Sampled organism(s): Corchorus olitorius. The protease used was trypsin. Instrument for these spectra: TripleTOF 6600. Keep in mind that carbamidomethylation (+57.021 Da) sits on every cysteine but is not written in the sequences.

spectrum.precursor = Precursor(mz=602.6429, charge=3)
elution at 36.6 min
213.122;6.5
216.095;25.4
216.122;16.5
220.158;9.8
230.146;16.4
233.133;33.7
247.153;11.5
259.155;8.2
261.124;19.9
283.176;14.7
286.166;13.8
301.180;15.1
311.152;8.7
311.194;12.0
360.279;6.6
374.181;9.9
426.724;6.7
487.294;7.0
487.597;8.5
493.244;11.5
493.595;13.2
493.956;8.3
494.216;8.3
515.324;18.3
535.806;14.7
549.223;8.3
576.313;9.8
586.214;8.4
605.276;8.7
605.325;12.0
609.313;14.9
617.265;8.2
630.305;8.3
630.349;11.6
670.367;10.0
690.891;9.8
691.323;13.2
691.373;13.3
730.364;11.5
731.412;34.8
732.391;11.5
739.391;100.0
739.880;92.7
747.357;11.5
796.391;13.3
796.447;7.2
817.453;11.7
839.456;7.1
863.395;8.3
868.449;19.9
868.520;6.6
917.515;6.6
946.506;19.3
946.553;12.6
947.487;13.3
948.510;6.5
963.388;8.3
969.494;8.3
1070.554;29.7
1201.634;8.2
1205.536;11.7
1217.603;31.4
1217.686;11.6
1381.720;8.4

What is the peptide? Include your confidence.
GASLPYFTTHTDLVQR
How sure: 99%

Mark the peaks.
515.324: y4, 630.349: y5, 731.412: y6, 868.449: y7, 969.494: y8, 1070.554: y9, 1217.603: y10, 609.313: y10++, 739.391: y12++, 216.095: b3, 730.364: y12-H2O++

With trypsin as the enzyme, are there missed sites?
No site was missed.